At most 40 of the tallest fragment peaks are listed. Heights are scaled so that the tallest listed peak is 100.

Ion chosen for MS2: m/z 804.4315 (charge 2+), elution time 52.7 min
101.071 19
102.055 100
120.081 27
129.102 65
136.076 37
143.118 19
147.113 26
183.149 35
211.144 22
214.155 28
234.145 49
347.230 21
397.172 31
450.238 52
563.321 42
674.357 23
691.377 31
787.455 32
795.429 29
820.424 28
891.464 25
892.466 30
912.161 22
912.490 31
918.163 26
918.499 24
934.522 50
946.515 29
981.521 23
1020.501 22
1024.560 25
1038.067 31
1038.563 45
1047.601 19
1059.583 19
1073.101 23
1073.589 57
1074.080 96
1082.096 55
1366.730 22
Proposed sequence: QLGDFLFGELELVK, probability 0.90
Theoretical neutral mass: 1606.8607 Da
Share of listed intensity explained: 34%
Cleavages seen: 5 of 13
Taxon: Akkermansia muciniphila
Neutral mass: 1606.848 Da
Ions assigned: 101.071 = a1; 102.055 = immonium E; 120.081 = immonium F; 129.102 = y1-H2O; 147.113 = y1; 214.155 = a2; 397.172 = b4-NH3; 674.357 = b6; 787.455 = y7; 795.429 = p-H2O 2+; 934.522 = y8; 1047.601 = y9; 1366.730 = y12

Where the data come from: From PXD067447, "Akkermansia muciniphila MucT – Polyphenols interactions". Material from Akkermansia muciniphila ATCC BAA-835 was analysed. Sample conditions: strain: MucT (ATCC BAA-835); material: cells; medium: basal medium; treatment: vehicle control; time: 21 h. The digest was prepared with trypsin. The spectra come from Orbitrap Exploris 480, and fragmentation was by HCD.